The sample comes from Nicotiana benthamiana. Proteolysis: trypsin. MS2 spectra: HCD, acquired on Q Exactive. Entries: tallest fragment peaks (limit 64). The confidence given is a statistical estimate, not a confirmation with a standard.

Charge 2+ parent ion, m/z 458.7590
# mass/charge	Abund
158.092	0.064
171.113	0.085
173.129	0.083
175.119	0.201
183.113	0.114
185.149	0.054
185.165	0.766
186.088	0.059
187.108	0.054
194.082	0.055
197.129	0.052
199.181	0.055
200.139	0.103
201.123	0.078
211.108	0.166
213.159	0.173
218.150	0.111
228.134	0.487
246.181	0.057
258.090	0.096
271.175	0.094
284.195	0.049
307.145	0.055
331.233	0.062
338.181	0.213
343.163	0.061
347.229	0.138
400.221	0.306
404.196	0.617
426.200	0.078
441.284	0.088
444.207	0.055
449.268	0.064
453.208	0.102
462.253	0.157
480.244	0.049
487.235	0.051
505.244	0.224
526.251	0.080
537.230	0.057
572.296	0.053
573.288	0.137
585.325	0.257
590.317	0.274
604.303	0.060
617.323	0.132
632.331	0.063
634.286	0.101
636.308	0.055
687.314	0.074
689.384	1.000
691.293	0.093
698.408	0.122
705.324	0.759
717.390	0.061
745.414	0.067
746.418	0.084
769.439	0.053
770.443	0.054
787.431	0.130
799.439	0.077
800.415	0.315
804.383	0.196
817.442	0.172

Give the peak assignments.
a2: 200.139
b2-NH3: 211.108
b2: 228.134
y2: 246.181
int VQD: 343.163
y3: 347.229
y7-H2O²⁺: 400.221
int VQDT: 444.207
y4: 462.253
y5-NH3: 573.288
y5: 590.317
y6: 689.384
y7-H2O: 799.439
y7-NH3: 800.415
y7: 817.442

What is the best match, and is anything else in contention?
VQVQDTVK (prob. 0.99)

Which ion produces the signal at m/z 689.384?
m/z 689.384: y6, the last 6 residues (VQDTVK), charge 1+.